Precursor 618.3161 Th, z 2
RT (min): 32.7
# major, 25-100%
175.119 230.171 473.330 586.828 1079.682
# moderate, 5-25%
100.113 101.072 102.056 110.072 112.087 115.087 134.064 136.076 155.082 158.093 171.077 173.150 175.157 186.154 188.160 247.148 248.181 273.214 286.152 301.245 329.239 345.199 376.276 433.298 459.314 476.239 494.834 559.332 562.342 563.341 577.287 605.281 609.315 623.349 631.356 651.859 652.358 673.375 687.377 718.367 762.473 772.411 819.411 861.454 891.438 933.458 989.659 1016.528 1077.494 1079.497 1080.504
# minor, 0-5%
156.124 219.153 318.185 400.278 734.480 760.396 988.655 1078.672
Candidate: [TMT6plex]-DMELTNQR
Estimated probability: 0.99
PTMs: a TMT 6/10/11-plex tag on the N-terminus | Molecular formula: C47[13C]4H87N14[15N]O18S | Mass error: -0.2 ppm | Intensity explained: 36% | Backbone bonds with an ion: 7 of 7 | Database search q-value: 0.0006 | Source protein: Myosin, heavy chain 10, non-muscle (LOC100699125, A0A669EVH5) | Position in protein: 1432-1439 | Taxon: Oreochromis niloticus | Precursor neutral mass: 1234.618 Da | Order not fixed by the main ion series: none
Peak identities: 230.171 -> whole tag | 175.119 -> y_1 | 605.281 -> b_3 | 345.199 -> b_1 | 891.438 -> y_7 | 718.367 -> b_4 | 158.093 -> y_1-17 | 101.072 -> Imm-Q | 102.056 -> Imm-E | 819.411 -> b_5 | 112.087 -> Imm-R-17 | 609.315 -> prec-18^2+ | 476.239 -> b_2 | 286.152 -> y_2-17 | 631.356 -> y_5 | 577.287 -> a_3 | 933.458 -> b_6 | 760.396 -> y_6

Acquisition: The sample under study is from Oreochromis niloticus niloticus. Sample details: fraction: 5. Digested with trypsin. Setup: Q Exactive, HCD.